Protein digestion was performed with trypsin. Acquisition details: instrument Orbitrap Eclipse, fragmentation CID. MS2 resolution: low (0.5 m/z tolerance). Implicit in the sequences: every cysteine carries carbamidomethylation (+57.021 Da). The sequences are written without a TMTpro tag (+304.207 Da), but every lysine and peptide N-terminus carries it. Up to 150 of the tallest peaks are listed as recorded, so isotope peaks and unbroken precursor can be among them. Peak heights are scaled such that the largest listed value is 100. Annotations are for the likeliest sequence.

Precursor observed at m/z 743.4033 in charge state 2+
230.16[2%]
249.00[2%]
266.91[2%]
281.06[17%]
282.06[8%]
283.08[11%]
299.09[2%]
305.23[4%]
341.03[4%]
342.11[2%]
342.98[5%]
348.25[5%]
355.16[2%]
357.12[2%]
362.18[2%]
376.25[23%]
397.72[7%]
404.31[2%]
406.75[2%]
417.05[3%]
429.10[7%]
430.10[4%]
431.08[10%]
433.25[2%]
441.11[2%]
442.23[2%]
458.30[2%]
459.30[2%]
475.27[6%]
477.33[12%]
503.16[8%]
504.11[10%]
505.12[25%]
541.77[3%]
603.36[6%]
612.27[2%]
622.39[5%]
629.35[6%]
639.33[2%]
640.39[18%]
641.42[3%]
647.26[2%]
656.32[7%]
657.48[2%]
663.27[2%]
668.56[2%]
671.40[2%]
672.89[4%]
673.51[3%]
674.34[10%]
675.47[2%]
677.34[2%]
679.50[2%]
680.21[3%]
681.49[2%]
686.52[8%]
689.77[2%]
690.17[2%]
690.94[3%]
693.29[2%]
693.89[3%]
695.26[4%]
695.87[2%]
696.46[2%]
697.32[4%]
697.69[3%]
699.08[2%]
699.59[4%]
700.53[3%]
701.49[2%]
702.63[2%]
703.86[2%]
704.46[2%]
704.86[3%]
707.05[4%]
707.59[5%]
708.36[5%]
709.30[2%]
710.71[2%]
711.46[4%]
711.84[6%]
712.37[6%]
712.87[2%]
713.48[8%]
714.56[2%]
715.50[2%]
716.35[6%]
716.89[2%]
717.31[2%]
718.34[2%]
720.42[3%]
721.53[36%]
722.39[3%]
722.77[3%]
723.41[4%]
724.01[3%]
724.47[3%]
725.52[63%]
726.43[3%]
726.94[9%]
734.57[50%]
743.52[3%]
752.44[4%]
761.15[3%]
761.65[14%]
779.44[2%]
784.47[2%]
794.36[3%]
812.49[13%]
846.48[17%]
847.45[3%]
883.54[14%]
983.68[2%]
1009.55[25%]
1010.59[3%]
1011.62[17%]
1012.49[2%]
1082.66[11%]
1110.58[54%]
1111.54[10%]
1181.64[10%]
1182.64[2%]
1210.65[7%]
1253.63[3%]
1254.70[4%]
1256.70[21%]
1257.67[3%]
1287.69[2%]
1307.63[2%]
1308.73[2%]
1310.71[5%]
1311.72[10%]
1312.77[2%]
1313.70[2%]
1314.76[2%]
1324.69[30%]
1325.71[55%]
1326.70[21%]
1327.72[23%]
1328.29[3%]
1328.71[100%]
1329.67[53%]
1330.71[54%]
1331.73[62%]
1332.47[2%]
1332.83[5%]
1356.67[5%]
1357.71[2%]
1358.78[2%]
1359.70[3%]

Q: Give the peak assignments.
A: 475.27 is y4, 603.36 is y5, 674.34 is y6, 846.48 is y8, 1009.55 is y9, 1110.58 is y10, 376.25 is b1, 477.33 is b2, 640.39 is b3, 812.49 is b5, 883.54 is b6, 1011.62 is b7, 1082.66 is b8, 1210.65 is b9, 1311.72 is b10, 622.39 is b3-H2O, 723.41 is b4-H2O, 348.25 is a1, 713.48 is a4, 734.57 is p-H2O++, 641.42 is b3 iso1, 675.47 is y6 iso1, 847.45 is y8 iso1, 1010.59 is y9 iso1, 1012.49 is b7 iso1, 1111.54 is y10 iso1, 1312.77 is b10 iso1

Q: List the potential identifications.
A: ATYTAAQAQTR
P(correct): 99%

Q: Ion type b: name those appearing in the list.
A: b1, b2, b3, b5, b6, b7, b8, b9 and b10.

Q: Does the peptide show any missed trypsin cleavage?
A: Zero missed sites.